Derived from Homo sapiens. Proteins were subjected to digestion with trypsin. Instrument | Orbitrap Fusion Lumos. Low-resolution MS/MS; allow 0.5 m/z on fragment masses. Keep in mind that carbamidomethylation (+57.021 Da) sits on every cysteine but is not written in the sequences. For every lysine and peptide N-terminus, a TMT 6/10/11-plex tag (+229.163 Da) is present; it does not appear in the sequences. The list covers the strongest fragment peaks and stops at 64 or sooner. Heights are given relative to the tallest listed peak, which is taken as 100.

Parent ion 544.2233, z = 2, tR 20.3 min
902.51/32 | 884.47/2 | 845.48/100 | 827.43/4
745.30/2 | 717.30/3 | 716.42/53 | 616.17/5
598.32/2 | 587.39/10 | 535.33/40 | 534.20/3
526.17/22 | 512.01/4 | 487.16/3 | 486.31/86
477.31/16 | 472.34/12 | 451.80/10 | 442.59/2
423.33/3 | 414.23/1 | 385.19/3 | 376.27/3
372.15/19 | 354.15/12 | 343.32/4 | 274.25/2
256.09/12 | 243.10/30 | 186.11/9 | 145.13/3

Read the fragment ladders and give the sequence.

The precursor m/z of 544.2233 at charge 2+ translates to a neutral mass of 1086.432 Da.

y series, reading in from the C-terminus, initial value water plus a proton (19.018):
y? 186.11: +167.09 = a gap of unknown composition
y? 243.10: +56.99 = G
y? 372.15: +129.05 = E
y? 616.17: +244.02 = a mass that would fit D + E, or F + P, or L/I + M, or M(+15.99) + P
y? 745.30: +129.13 = E
What is left from the last y ion to MH+: 342.14 = L/I with the terminal +229.16

b series read N-terminus first; origin at a proton (1.007):
b1 343.32: +342.31 = L/I with the terminal +229.16
b2 472.34: +129.02 = E
b3 587.39: +115.05 = D
b4 716.42: +129.03 = E
b5 845.48: +129.06 = E
b6 902.51: +57.03 = G
Whole peptide (MH+, less water) minus the last b ion: 166.92 = a gap of unknown composition

Result: LEDEEG{167.09}, incomplete where a mass is shown. I and L are not distinguished.

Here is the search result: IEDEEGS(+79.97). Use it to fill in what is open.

Gap 167.09 -> S(+79.97) (166.998)
Its calculated mass is 1086.432 Da, and the precursor gives 1086.432.

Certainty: 0.85
Not ruled out: LEDEEGS(+79.97) - 0.10
Peak assignments for the leading candidate: [(145.13, "y2-H3PO4"), (186.11, "y1"), (243.10, "y2"), (274.25, "y3-H3PO4"), (343.32, "b1"), (354.15, "y3-H2O"), (372.15, "y3"), (472.34, "b2"), (535.33, "prec-H2O++"), (587.39, "b3"), (616.17, "y5"), (716.42, "b4"), (717.30, "b4 isotope"), (745.30, "y6"), (827.43, "b5-H2O"), (845.48, "b5"), (884.47, "b6-H2O"), (902.51, "b6")]